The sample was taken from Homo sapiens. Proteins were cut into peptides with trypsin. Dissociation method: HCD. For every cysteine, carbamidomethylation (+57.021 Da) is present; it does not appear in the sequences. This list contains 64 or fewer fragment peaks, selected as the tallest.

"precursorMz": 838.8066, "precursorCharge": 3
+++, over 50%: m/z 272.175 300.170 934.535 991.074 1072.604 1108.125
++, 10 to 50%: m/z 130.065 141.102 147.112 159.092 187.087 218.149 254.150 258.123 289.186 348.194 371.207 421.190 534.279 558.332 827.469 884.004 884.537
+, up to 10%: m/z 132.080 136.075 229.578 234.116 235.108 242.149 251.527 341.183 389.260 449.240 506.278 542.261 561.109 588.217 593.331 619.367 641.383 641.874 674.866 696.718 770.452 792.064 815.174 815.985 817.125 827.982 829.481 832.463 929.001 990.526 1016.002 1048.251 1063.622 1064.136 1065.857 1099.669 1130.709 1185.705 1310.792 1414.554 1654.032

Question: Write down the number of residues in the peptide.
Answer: The peptide is 23 residues long.

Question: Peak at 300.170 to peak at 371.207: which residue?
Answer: The residue matching the gap of 71.037 is alanine (A), residue mass 71.037.

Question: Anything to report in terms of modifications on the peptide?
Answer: None.

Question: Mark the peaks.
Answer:
147.11	y1 +K
218.15	y2 +A
289.19	y3 +A
558.33	y6 +PTA
829.48	y9 +SLA
593.33	y12 2+ +AER
770.45	y15 2+ +QLL
827.47	y16 2+ +N
884.00	y17 2+ +I
934.54	y18 2+ +T
991.07	y19 2+ +L
1072.60	y20 2+ +Y
1108.13	y21 2+ +A
300.17	b2 +LW
371.21	b3 +A
272.18	a2
235.11	int(AY)
242.15	int(QL)
258.12	int(WA)
341.18	int(APTA)
348.19	int(AYL)
449.24	int(AYLT)
136.08	imm. Y
159.09	imm. W

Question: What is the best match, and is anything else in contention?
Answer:
1. LWAYLTINQLLAERSLAPTAAAK	99%

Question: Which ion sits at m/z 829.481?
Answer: m/z 829.481 is y9: the last 9 residues (SLAPTAAAK), charge 1+.

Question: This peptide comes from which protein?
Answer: Inter-alpha-trypsin inhibitor heavy chain H2 (ITIH2, P19823), residues 583 to 605.